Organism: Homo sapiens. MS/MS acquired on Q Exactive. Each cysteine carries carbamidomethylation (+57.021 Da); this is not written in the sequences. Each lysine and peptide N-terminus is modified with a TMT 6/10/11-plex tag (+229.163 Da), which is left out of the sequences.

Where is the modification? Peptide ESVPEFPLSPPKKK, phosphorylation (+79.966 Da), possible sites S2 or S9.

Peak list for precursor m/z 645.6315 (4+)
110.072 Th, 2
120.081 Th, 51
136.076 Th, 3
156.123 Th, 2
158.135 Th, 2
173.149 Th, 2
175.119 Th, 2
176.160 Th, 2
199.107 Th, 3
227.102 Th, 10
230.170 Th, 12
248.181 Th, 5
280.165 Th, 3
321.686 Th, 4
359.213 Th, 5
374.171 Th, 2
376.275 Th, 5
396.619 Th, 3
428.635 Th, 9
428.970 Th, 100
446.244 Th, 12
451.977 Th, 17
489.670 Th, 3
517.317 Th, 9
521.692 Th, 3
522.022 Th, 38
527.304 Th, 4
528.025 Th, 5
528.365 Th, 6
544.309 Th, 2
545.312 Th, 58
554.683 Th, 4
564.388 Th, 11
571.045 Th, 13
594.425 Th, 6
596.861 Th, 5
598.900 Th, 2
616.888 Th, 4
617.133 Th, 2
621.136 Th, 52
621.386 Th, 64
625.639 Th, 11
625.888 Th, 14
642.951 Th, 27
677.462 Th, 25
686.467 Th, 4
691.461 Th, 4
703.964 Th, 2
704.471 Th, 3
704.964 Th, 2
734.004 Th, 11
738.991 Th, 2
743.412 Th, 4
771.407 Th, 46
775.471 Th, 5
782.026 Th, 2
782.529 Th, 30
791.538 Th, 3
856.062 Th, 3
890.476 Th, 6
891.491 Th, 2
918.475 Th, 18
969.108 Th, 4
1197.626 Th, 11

S9 is the modified position, so the peptide reads ESVPEFPLS[Phospho]PPKKK. Supporting ion data: b3 at 545.312, b5 at 771.407 and b6 at 918.475. Fit: S9, not S2.

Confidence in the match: secure, 99%
Annotated peaks: 120.081 (immonium F); 199.107 (internal PE-28); 227.102 (internal PE); 230.170 (intact tag); 359.213 (b1); 374.171 (internal PEF); 376.275 (y1); 396.619 (y4(3+)); 428.970 (y5(3+)); 446.244 (b2); 517.317 (a3); 527.304 (b3-18); 545.312 (b3); 554.683 (y8(3+)); 594.425 (y4(2+)); 621.136 (parent-98(4+)); 621.386 (parent-98(4+) isotope); 642.951 (y5(2+)); 677.462 (y6-98(2+)); 734.004 (y7-98(2+)); 743.412 (a5); 771.407 (b5); 782.529 (y8-98(2+)); 856.062 (y9-98(2+)); 890.476 (a6); 891.491 (a6 isotope); 918.475 (b6); 969.108 (y11-98(2+)); 1197.626 (b9-98)